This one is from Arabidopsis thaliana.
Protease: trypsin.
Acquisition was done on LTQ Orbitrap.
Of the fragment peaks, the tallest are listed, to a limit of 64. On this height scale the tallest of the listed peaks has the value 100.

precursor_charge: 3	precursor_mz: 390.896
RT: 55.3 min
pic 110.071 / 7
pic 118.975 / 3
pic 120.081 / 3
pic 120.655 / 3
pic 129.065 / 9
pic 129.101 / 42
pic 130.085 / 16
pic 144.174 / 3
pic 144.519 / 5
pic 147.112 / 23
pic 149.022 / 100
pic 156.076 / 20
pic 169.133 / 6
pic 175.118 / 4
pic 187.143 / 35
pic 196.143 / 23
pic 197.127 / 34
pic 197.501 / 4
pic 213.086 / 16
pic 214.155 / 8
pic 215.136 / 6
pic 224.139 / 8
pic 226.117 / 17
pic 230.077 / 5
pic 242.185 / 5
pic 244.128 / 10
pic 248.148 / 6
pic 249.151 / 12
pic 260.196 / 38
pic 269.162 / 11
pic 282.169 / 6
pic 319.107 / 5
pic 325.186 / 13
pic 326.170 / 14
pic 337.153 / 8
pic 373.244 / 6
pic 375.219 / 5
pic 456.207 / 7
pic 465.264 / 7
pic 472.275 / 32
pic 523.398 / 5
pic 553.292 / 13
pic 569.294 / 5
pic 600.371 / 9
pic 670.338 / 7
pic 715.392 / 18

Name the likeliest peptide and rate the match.
QITIDKPDIK
Probability correct: 99%
Also possible: none in contention

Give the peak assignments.
147.112	y1+
260.196	y2+
375.219	y3+
472.275	y4+
600.371	y5+
715.392	y6+
465.264	y8++
129.101	y1-H2O+
130.085	y1-NH3+
242.185	y2-H2O+
224.139	b2-H2O+
325.186	b3-H2O+
326.170	b3-NH3+
553.292	b5-H2O+
214.155	a2+
456.207	internal-DKPD

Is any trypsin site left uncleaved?
None present.